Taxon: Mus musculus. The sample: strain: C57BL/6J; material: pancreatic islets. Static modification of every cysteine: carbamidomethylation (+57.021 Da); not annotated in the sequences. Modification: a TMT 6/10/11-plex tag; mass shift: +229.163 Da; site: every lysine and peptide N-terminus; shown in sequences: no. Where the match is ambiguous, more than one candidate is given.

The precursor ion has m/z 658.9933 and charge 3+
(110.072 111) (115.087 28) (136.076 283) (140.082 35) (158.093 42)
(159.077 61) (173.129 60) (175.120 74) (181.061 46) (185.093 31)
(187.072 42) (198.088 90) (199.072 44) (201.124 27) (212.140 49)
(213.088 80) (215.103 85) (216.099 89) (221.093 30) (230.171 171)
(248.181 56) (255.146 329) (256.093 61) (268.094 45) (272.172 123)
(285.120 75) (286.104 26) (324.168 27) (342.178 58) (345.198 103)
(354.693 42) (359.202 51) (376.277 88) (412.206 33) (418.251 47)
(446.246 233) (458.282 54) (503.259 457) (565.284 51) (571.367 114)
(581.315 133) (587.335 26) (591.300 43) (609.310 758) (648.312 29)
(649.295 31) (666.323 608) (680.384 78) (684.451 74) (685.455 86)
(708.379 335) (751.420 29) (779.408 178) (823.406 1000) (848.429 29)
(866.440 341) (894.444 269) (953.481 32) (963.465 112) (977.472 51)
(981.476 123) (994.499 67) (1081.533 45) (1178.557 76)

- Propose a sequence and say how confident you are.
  {"DTYVN(+0.98)ASQSLYGSSPR": 0.99}

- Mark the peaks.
  175.120 = y1, 272.172 = y2, 359.202 = y3, 503.259 = y5, 666.323 = y6, 779.408 = y7, 866.440 = y8, 994.499 = y9, 1081.533 = y10, 345.198 = b1, 446.246 = b2, 609.310 = b3, 708.379 = b4, 823.406 = b5, 894.444 = b6, 981.476 = b7, 158.093 = y1-NH3, 255.146 = y2-NH3, 342.178 = y3-NH3, 648.312 = y6-H2O, 649.295 = y6-NH3, 848.429 = y8-H2O, 977.472 = y9-NH3, 591.300 = b3-H2O, 963.465 = b7-H2O, 1178.557 = b9-H2O, 418.251 = a2, 581.315 = a3, 680.384 = a4, 953.481 = a7, 159.077 = internal AS, 173.129 = internal SL-CO, 185.093 = internal SP, 187.072 = internal N(+0.98)A, 198.088 = internal SQ-H2O, 201.124 = internal SL, 215.103 = internal VN(+0.98), 216.099 = internal SQ, 221.093 = internal YG, 136.076 = Imm-Y, 230.171 = whole tag

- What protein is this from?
  Plasma protease C1 inhibitor (Serping1, P97290), residues 239 to 254.

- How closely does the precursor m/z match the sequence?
  The m/z should be 658.9917 in theory, so the error is +2.4 ppm.

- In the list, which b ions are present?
  b1, b2, b3, b4, b5, b6 and b7.